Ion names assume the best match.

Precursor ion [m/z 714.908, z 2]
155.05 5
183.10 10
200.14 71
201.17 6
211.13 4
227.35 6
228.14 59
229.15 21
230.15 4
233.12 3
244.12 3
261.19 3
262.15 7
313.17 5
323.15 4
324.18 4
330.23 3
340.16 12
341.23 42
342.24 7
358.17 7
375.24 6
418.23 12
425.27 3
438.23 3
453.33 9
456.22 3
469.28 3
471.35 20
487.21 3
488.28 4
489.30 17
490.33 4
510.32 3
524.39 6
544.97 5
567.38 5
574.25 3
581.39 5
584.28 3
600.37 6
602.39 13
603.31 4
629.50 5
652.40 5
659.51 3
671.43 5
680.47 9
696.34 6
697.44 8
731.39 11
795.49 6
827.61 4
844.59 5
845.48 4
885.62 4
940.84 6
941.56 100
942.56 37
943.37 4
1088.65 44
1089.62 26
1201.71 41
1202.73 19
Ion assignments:
a2 200.14
b2-NH3 211.13
b2 228.14
y2-H2O 244.12
y2 262.15
a3 313.17
b3-H2O 323.15
b3 341.23
y4 418.23
b4 488.28
y5 489.30
y5 M+1 490.33
y10^2 544.97
b5-H2O 567.38
y6-H2O 584.28
y6 602.39
y6 M+1 603.31
b6-H2O 680.47
y7 731.39
y8 844.59
y9 941.56
y9 M+1 942.56
y10 1088.65
y10 M+1 1089.62
y11 1201.71
y11 M+1 1202.73
Rank 1: NILFPLEIAGVDK 99%
PTMs: none | Matched intensity: 71% | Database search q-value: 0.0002 | Precursor neutral mass: 1427.801 Da | Order not fixed by the main ion series: N1-I2, G10-V11, D12-K13

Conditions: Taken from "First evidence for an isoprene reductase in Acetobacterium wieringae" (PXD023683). Experimental condition: organism: enrichment culture (Acetobacterium wieringae and Comamonas sp.); material: cells; medium: H2/bicarbonate minimal medium; treatment: no isoprene; time: 10 days. The digest was prepared with trypsin. Instrument = Orbitrap Fusion Lumos; fragmentation = HCD. The fragment scans are low resolution (about ±0.5 m/z).